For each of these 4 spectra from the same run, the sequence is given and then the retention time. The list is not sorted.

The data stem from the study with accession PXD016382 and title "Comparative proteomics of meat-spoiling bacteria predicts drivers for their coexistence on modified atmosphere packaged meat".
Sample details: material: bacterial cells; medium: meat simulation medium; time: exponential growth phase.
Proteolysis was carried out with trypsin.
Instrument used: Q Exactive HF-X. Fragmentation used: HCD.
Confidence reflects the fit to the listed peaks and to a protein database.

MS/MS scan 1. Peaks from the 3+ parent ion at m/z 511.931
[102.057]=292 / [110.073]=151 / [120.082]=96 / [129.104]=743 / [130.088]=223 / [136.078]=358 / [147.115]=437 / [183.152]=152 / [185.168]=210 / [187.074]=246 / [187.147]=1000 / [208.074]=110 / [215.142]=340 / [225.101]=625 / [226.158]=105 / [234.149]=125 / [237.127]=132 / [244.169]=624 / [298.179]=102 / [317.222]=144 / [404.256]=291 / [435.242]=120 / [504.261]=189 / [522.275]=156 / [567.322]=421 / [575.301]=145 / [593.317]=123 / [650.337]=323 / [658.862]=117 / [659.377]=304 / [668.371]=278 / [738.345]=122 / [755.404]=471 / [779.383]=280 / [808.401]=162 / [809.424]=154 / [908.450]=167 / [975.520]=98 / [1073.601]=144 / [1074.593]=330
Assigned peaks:
147.12,y1 +K
317.22,y3 +GI
404.26,y4 +S
567.32,y5 +Y
668.37,y6 +T
755.40,y7 +S
225.10,b2 +SH
435.24,b4 +PL
522.28,b5 +S
593.32,b6 +A
650.34,b7 +G
779.38,b8 +E
129.10,y1-18
130.09,y1-17
504.26,b5-18
575.30,b6-18
187.07,int. GE
298.18,int. PLS
102.06,Imm-E
110.07,Imm-H
136.08,Imm-Y
Proposed peptides:
- SHPLSAGESTYSGIK (confidence 99%)
RT: 33.1 min

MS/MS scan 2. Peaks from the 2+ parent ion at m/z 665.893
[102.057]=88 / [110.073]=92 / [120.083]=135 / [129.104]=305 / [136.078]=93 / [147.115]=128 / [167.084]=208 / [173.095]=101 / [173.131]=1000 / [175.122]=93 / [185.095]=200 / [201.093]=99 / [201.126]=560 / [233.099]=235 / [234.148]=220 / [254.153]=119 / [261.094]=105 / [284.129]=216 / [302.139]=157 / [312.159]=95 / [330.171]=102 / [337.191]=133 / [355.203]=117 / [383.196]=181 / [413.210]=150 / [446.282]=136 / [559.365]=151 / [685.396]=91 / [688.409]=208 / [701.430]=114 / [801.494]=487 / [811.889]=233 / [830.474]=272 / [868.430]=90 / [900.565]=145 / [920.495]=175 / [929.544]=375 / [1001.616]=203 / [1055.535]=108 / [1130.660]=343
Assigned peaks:
175.12,y1 +R
446.28,y4 +GTL
559.37,y5 +I
688.41,y6 +E
801.49,y7 +I
900.57,y8 +V
1001.62,y9 +T
1130.66,y10 +E
201.13,b2 +TV
330.17,b3 +E
312.16,b3-18
413.21,b4-18
173.13,a2
102.06,Imm-E
Proposed peptides:
- TVETVIEIGTLR (confidence 99%)
Probably co-isolated: EATVVELNDLVK (2+, m/z 665.37): y1 147.12, b3 302.14, y6 701.43, y7 830.47, y8 929.54
RT: 53.8 min

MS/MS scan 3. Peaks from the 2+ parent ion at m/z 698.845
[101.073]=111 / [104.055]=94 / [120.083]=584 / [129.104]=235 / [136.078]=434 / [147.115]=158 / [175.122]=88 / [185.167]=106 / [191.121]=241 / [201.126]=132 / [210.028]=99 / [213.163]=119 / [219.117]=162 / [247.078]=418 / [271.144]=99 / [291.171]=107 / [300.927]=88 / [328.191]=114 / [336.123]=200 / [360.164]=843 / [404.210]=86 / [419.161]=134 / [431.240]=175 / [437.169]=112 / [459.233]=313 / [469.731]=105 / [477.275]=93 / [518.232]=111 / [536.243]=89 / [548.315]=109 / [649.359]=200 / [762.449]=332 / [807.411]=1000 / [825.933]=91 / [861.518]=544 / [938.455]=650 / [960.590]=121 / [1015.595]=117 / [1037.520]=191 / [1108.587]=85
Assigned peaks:
147.12,y1 +K
807.41,y6
404.21,y6^2+
938.46,y7 +M
469.73,y7^2+
1037.52,y8 +V
247.08,b2 +MD
360.16,b3 +L
459.23,b4 +V
129.10,y1-18
431.24,a4
185.17,int. LV-28
213.16,int. LV
328.19,int. DLV
104.06,Imm-M
136.08,Imm-Y
Proposed peptides:
- MDLVMPYDREK (confidence 99%)
Probably co-isolated: YGDTVVLTASVGSK (2+, m/z 698.89): y3 291.17, b3 336.12, y5 477.28, b5 536.24, y6 548.32, y7 649.36, y8 762.45, y9 861.52, y10 960.59
RT: 44.5 min

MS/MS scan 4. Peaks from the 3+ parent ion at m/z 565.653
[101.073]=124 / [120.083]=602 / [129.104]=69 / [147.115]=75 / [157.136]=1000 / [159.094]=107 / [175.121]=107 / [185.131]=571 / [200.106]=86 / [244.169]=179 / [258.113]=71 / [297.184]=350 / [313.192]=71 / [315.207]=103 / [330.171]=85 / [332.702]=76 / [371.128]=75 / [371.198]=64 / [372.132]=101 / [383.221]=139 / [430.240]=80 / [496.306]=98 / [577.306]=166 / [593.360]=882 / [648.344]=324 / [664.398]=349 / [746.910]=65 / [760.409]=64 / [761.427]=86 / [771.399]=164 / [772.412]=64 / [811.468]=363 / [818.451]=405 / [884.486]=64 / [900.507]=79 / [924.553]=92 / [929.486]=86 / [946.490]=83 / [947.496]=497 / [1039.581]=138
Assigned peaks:
175.12,y1 +R
383.22,y3 +AH
496.31,y4 +L
593.36,y5 +P
297.18,y5^2+
664.40,y6 +A
332.70,y6^2+
811.47,y7 +F
924.55,y8 +I
1039.58,y9 +D
185.13,b2 +IA
313.19,b3 +Q
771.40,b7
884.49,b8 +I
746.91,y13-18^2+
157.14,a2
200.11,int. AQ
258.11,int. QE
330.17,int. TLD
101.07,Imm-Q
120.08,Imm-F
Proposed peptides:
- IAQETLDIFAPLAHR (confidence 99%)
RT: 57.1 min